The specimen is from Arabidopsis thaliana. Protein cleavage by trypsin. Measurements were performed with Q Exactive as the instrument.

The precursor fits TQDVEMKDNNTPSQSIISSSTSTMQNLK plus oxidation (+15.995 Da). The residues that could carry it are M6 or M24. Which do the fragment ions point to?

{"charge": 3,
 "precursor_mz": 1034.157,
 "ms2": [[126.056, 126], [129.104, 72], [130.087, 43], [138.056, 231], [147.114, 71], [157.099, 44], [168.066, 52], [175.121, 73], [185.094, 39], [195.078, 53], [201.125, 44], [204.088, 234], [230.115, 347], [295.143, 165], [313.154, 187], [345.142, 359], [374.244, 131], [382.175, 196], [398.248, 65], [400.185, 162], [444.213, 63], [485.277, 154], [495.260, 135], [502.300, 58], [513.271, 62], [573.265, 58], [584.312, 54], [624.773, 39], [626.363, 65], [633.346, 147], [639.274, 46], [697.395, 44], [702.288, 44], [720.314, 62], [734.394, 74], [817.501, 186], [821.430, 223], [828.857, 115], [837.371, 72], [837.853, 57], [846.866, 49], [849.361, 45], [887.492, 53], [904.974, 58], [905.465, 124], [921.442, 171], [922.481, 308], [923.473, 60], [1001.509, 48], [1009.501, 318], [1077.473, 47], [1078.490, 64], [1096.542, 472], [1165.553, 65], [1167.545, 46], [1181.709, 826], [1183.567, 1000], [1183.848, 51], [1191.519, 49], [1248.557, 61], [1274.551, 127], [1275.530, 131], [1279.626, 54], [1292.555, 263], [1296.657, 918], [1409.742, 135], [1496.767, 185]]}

A fit to y10 at 1096.542, y11 at 1183.567 and y12 at 1296.657 is obtained with M6 and not with M24. So it is M6: TQDVEM[+15.9949]KDNNTPSQSIISSSTSTMQNLK.

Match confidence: 0.99
Interpreted peaks:
m/z 147.114: y1 +K
m/z 374.244: y3 +NL
m/z 502.300: y4 +Q
m/z 633.346: y5 +M
m/z 734.394: y6 +T
m/z 821.430: y7 +S
m/z 922.481: y8 +T
m/z 1009.501: y9 +S
m/z 1096.542: y10 +S
m/z 1183.567: y11 +S
m/z 1296.657: y12 +I
m/z 1409.742: y13 +I
m/z 1496.767: y14 +S
m/z 904.974: y17^2+ +PSQ
m/z 230.115: b2 +TQ
m/z 345.142: b3 +D
m/z 444.213: b4 +V
m/z 573.265: b5 +E
m/z 1077.473: b9
m/z 1191.519: b10 +N
m/z 1292.555: b11 +T
m/z 129.104: y1-H2O
m/z 130.087: y1-NH3
m/z 485.277: y4-NH3
m/z 905.465: y8-NH3
m/z 1165.553: y11-H2O
m/z 1279.626: y12-NH3
m/z 702.288: b6-H2O
m/z 1274.551: b11-H2O
m/z 1275.530: b11-NH3
m/z 837.371: b15-H2O^2+
m/z 837.853: b15-NH3^2+
m/z 157.099: int PS-CO
m/z 185.094: int PS
m/z 201.125: int SI
m/z 295.143: int NTP-H2O
m/z 313.154: int NTP
m/z 400.185: int NTPS
m/z 513.271: int PSQSI